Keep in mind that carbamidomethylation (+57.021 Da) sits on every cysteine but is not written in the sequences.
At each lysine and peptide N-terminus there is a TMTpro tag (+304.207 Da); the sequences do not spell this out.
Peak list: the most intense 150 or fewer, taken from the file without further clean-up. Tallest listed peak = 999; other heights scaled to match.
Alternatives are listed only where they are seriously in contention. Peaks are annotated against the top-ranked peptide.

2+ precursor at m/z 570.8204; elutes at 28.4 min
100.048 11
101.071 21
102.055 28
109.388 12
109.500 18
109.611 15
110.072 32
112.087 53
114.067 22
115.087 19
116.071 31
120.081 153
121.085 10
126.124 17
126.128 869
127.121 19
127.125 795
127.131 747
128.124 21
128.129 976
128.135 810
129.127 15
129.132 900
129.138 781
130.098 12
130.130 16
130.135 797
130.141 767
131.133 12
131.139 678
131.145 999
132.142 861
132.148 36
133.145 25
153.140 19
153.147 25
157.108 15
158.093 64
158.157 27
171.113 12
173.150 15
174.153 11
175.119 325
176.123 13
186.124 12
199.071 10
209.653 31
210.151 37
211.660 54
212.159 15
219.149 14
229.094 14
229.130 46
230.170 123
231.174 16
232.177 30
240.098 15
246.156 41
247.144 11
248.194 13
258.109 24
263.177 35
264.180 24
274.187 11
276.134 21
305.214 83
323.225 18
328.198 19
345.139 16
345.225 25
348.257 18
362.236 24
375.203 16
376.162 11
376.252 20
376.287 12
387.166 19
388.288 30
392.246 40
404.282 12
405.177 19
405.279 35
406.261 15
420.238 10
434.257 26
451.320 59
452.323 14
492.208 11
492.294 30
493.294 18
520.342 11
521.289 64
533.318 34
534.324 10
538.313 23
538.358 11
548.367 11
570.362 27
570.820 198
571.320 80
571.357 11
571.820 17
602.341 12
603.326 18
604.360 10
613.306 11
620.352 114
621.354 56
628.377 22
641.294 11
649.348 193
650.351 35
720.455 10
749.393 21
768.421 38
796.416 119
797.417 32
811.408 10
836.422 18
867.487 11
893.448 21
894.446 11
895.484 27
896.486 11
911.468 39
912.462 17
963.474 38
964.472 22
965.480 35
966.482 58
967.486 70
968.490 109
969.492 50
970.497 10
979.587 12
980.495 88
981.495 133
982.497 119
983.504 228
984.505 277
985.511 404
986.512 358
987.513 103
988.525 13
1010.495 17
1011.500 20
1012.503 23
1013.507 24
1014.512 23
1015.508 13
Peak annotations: immonium Q = 101.071 | immonium E = 102.055 | immonium R-NH3 = 112.087 | immonium F = 120.081 | immonium F 13C = 121.085 | reporter ion = 126.124 | reporter ion = 126.128 | reporter ion = 127.121 | reporter ion = 127.125 | reporter ion = 127.131 | reporter ion = 128.124 | reporter ion = 128.129 | reporter ion = 128.135 | reporter ion = 129.127 | reporter ion = 129.132 | reporter ion = 129.138 | reporter ion = 130.130 | reporter ion = 130.135 | reporter ion = 130.141 | reporter ion = 131.133 | reporter ion = 131.139 | reporter ion = 131.145 | reporter ion = 132.142 | reporter ion = 132.148 | reporter ion = 133.145 | y(1)-H2O = 157.108 | y(1)-NH3 = 158.093 | y(1) = 175.119 | y(1) 13C = 176.123 | y(2)-NH3 = 229.130 | y(2) = 246.156 | intact tag = 305.214 | y(3)-NH3 = 328.198 | y(3) = 345.225 | y(6)++ = 375.203 | internal EQF-H2O = 387.166 | b(1) = 392.246 | internal EQF = 405.177 | y(4) = 492.294 | y(4) 13C = 493.294 | b(2) = 521.289 | prec++ = 570.820 | prec++ 13C = 571.320 | prec++ 13C2 = 571.820 | y(5)-NH3 = 603.326 | y(5) = 620.352 | y(5) 13C = 621.354 | b(3) = 649.348 | b(3) 13C = 650.351 | y(6) = 749.393 | a(4) = 768.421 | b(4) = 796.416 | b(4) 13C = 797.417 | a(5) = 867.487 | b(5) = 895.484 | b(5) 13C = 896.486
Proposed sequence: SEQFVAR - 0.99
Modified residues: only the fixed ones | Matched intensity: 77% | Stretches of unproven order: none

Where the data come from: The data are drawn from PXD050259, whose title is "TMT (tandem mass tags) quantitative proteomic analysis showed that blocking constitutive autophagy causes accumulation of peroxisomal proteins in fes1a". The origin of the sample is Arabidopsis thaliana. Sample conditions: material: seedlings; medium: MS solid medium. Cleaved with trypsin. Acquisition details: instrument Q Exactive HF, fragmentation HCD.